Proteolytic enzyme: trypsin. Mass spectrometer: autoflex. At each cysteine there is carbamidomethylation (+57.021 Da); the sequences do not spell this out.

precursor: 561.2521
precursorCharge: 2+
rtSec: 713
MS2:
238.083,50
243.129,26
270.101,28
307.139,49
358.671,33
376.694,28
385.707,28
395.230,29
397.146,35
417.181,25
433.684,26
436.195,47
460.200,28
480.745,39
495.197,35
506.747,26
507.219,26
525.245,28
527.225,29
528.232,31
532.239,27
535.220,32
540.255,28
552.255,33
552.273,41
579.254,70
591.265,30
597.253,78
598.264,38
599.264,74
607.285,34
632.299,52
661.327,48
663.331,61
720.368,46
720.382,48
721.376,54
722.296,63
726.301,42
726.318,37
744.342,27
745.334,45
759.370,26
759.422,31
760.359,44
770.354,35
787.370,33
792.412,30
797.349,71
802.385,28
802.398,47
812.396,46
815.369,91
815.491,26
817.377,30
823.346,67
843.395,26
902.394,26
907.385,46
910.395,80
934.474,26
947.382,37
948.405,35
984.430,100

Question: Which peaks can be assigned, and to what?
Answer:
307.139 → y2 +CK
525.245 → y4 +FA
812.396 → y7 +SVT
984.430 → y9 +GD
397.146 → b4
597.253 → b6 +VT
744.342 → b7 +F
815.369 → b8 +A
910.395 → y8-17
579.254 → b6-18
726.318 → b7-18
797.349 → b8-18
787.370 → a8
552.255 → prec-18^2

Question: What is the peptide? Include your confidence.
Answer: HGDSVTFACK
Conf.: 99%

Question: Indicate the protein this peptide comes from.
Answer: Complement receptor type 2 (CR2, P20023), residues 110 to 119.

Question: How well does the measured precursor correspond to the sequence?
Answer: Theoretical m/z = 561.2558, thus error = -6.7 ppm.

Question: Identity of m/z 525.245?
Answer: The peak at m/z 525.245 is assigned to y4, which represents the last 4 residues (FACK), charge 1+.

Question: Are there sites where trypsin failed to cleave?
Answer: No site was missed.